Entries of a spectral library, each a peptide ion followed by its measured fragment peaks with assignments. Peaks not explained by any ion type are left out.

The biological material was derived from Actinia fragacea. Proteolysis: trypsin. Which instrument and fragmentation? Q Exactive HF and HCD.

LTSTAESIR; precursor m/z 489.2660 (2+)
102.055 56 Imm-E
158.091 41 y1-NH3
161.091 51 int TS-CO
171.075 59 int TS-H2O
175.118 288 y1
187.143 391 a2
189.086 43 int TS
197.128 299 b2-H2O
201.123 134 int SI
215.138 478 b2
284.159 54 b3-H2O
375.233 143 y3
504.275 160 y4
575.310 241 y5
676.359 226 y6
745.381 46 y7-H2O
763.390 999 y7
864.436 348 y8
P(correct): 99%

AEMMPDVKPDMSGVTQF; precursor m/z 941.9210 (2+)
101.071 70 Imm-Q
102.055 85 Imm-E
104.053 250 Imm-M
120.080 103 Imm-F
173.092 78 a2
201.086 729 b2
230.113 429 int TQ
276.133 272 y2-H2O
277.117 249 y2-NH3
294.143 121 y2
304.130 80 a3
312.154 183 int PDV
332.126 999 b3
378.164 197 y3-NH3
395.189 147 y3
440.248 80 int PDVK
463.165 105 b4
587.243 74 int PDMSGV
774.312 107 b7
981.424 166 y9
1109.523 262 y10
1208.583 122 y11
1420.668 559 y13
1488.634 99 b14
P(correct): 99%

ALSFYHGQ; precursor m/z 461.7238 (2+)
101.071 63 Imm-Q
110.071 418 Imm-H
120.081 396 Imm-F
136.075 270 Imm-Y
157.133 999 a2
185.128 249 b2
341.155 372 y3
448.195 40 int FYH
504.217 177 y4
535.227 129 int SFYH
651.284 80 y5
738.317 347 y6
P(correct): 95%

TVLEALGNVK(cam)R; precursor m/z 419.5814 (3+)
102.055 50 Imm-E
157.133 97 int AL-CO
173.091 29 int EA-CO
173.128 999 a2
175.118 166 y1
183.076 18 int EA-H2O
185.127 27 int AL
201.086 45 int EA
201.123 217 b2
215.138 233 int LE-CO
242.149 43 int ALG
243.133 287 int LE
285.155 15 int LGN
314.170 160 int LEA
315.686 42 y5²⁺
360.234 45 y2
372.224 196 y6²⁺
407.746 62 y7²⁺
459.302 41 y3
463.262 69 y8-H2O²⁺
472.267 17 y8²⁺
528.806 16 y9²⁺
556.316 22 y4-NH3
573.343 62 y4
613.338 46 y5-NH3
630.365 499 y5
726.424 18 y6-NH3
743.448 194 y6
797.456 17 y7-NH3
814.485 291 y7
925.514 24 y8-H2O
943.530 79 y8
P(correct): 90%